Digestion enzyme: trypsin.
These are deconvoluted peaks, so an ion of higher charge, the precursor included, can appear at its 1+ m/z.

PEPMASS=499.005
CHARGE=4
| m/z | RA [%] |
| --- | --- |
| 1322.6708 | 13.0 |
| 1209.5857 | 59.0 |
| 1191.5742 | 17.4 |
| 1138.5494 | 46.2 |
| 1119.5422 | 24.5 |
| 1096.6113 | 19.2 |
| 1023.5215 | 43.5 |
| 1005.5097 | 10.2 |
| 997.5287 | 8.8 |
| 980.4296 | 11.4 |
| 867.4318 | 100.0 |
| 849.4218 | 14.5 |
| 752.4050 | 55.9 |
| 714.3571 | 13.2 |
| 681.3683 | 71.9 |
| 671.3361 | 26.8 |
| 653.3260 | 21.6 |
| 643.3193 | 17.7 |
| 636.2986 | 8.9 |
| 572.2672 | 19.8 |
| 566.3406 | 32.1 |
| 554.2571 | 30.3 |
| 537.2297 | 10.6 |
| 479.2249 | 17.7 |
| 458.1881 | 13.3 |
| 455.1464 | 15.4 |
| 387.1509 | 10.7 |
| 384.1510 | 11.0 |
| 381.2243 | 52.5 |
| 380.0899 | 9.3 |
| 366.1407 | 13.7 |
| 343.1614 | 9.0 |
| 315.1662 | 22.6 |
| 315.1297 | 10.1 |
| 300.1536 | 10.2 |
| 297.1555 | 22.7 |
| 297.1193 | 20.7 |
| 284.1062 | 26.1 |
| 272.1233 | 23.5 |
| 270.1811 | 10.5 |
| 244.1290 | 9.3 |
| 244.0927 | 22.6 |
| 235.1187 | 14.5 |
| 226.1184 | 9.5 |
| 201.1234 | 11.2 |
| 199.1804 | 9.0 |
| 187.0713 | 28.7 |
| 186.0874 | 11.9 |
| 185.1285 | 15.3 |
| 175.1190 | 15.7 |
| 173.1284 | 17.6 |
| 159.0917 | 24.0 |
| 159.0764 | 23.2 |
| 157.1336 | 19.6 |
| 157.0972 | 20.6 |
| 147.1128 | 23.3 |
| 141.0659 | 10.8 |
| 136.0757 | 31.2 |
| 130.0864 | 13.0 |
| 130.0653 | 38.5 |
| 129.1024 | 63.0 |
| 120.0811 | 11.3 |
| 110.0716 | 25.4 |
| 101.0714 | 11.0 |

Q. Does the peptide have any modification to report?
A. Yes, it has deamidation on N15.

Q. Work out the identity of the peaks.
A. [(101.07, "imm Q"), (110.07, "imm H"), (129.10, "y1-H2O"), (130.09, "y1-NH3"), (147.11, "y1"), (157.10, "int. GV"), (157.13, "int. IA-CO"), (159.08, "a2"), (173.13, "int. SI-CO"), (185.13, "int. IA"), (186.09, "int. GQ"), (187.07, "b2"), (201.12, "int. SI"), (235.12, "int. PH"), (244.09, "int. ADG"), (270.18, "int. IGV"), (272.12, "int. DGV"), (297.12, "b3-H2O"), (300.15, "int. IAD"), (315.13, "b3"), (343.16, "int. ADGV"), (381.22, "y3"), (384.15, "b4-H2O"), (387.15, "int. DGVD"), (554.26, "b6-H2O"), (566.34, "y5"), (572.27, "b6"), (653.33, "b7-H2O"), (671.34, "b7"), (681.37, "y6"), (752.41, "y7"), (849.42, "y8-H2O"), (867.43, "y8"), (1005.51, "y10-H2O"), (1023.52, "y10"), (1138.55, "y11"), (1191.57, "y12-H2O"), (1209.59, "y12"), (1322.67, "y13")]

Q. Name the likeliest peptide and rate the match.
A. EGQSIGVIADGVDAN[+0.9840]GKPHK (0.99)

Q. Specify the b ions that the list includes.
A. b2, b3, b6 and b7.

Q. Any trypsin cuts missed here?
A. Count: 0.

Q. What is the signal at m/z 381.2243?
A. The ion y3 gives the peak at m/z 381.2243; it corresponds to the last 3 residues (PHK), charge 1+.